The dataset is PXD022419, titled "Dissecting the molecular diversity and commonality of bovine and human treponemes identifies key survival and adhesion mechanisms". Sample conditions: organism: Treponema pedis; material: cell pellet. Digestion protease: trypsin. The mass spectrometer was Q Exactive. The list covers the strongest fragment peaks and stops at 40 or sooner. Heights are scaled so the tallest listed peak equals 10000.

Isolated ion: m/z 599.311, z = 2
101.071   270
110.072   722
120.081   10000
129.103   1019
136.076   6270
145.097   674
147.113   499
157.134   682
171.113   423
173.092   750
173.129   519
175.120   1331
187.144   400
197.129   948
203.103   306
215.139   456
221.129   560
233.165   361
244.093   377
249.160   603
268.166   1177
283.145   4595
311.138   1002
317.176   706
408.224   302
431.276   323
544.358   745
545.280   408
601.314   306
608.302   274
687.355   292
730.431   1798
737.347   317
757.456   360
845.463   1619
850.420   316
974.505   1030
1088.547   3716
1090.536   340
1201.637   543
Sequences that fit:
  LSFLEAEFNK, probability 0.99
PTMs: none
Elemental formula: C56H84N12O17
Bonds covered: 4 of 9
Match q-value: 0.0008
Order not fixed by the main ion series: L1-L4, A6-E7, F8-N9
Labelled peaks:
y1	147.113
y3	408.224
y5	608.302
y6	737.347
y1-H2O	129.103
a2	173.129
immonium F	120.081
Further peaks fit a co-eluting peptide: FYITAINEDWIQKR [z=3] - y1 175.120, b2 311.138, y4 544.358, y5 730.431, y6 845.463, y7 974.505, y8 1088.547, y9 1201.637